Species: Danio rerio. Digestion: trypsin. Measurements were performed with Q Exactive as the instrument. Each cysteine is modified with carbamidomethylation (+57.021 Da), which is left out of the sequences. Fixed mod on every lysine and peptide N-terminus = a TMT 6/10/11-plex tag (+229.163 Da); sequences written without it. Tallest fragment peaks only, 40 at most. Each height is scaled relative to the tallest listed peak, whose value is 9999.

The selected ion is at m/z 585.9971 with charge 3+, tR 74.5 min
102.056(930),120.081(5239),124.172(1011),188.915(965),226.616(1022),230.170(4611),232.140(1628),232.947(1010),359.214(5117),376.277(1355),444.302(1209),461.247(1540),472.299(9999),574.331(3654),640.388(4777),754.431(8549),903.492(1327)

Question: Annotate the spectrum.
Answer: y4 (461.25) | y5 +L (574.33) | y8 +ESL (903.49) | b1 +E (359.21) | b2 +L (472.30) | b4 +PA (640.39) | b5 +N (754.43) | a2 (444.30) | E immonium (102.06) | cleaved tag (230.17)

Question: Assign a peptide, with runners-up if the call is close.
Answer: ELPANVESLLAQSR
Confidence: 99%

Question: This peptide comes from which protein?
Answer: Major vault protein (mvp, Q6P3L0), residues 435 to 448.

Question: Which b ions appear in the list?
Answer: b1, b2, b4 and b5.